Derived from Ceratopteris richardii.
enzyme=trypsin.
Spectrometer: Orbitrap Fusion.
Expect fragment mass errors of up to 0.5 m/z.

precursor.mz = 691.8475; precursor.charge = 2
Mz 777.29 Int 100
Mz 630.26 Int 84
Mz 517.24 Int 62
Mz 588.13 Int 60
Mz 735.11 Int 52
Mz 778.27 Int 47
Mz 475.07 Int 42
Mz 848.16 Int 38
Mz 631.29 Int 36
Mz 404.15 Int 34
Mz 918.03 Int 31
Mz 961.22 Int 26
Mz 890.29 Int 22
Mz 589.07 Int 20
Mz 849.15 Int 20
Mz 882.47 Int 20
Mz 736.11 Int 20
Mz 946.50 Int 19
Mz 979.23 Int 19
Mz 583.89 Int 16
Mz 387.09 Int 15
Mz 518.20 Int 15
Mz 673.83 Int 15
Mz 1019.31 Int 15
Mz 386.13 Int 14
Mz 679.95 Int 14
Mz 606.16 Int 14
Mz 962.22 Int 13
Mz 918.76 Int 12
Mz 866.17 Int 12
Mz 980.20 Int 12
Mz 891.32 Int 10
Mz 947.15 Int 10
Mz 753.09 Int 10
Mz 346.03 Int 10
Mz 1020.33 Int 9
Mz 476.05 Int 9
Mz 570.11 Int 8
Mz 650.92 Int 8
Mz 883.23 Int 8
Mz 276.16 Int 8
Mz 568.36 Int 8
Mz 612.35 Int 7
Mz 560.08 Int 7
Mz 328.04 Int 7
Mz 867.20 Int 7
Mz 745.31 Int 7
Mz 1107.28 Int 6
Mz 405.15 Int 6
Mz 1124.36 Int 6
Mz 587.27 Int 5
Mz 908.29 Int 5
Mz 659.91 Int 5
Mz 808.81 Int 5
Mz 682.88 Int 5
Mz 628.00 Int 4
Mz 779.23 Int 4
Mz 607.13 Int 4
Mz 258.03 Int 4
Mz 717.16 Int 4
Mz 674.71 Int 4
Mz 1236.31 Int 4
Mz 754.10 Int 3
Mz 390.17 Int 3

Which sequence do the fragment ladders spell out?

With m/z 691.8475 and charge 2+, the precursor has a neutral mass of 1381.680 Da.

y series, C-terminal residue first, counted from water plus a proton (19.018):
y2 276.16: +257.14 = possibly A + W, or C(+57.02) + P, or E + K/Q, or R + T
y3 404.15: +127.99 = K/Q
y4 517.24: +113.09 = L/I
y5 630.26: +113.02 = L/I
y6 777.29: +147.03 = F
y7 890.29: +113.00 = L/I
y8 1019.31: +129.02 = E
How far from the last y ion to MH+? 363.38 = a gap (residues unknown)

Starting from a proton (1.007), the b series reads from the N-terminus:
b? 606.16: +605.15 = a gap (residues unknown)
b? 753.09: +146.93 = F
b? 866.17: +113.08 = L/I
b? 979.23: +113.06 = L/I
b? 1107.28: +128.05 = K/Q
b? 1236.31: +129.03 = E
MH+ - H2O - last b ion: 128.37 = K/Q

So far the sequence reads <363.38>ELFLL(K/Q)E(K/Q), with masses in place of the unread parts. Any L could be I.

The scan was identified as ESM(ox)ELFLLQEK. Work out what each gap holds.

363.38: ESM(ox), 363.110 by calculation
Total: 1381.680 Da calculated, 1381.680 Da from the precursor.

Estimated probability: 0.99
Ion assignments: 258.03 y2-H2O, 276.16 y2, 346.03 b3-H2O, 386.13 y3-H2O, 387.09 y3-NH3, 404.15 y3, 405.15 y3 iso1, 475.07 b4-H2O, 476.05 b4-H2O iso1, 517.24 y4, 518.20 y4 iso1, 583.89 y9++, 588.13 b5-H2O, 589.07 b5-H2O iso1, 606.16 b5, 607.13 b5 iso1, 612.35 y5-H2O, 630.26 y5, 631.29 y5 iso1, 682.88 prec-H2O++, 735.11 b6-H2O, 736.11 b6-H2O iso1, 753.09 b6, 754.10 b6 iso1, 777.29 y6, 778.27 y6 iso1, 848.16 b7-H2O, 849.15 b7-H2O iso1, 866.17 b7, 867.20 b7 iso1, 890.29 y7, 891.32 y7 iso1, 961.22 b8-H2O, 962.22 b8-H2O iso1, 979.23 b8, 980.20 b8 iso1, 1019.31 y8, 1020.33 y8 iso1, 1107.28 b9, 1236.31 b10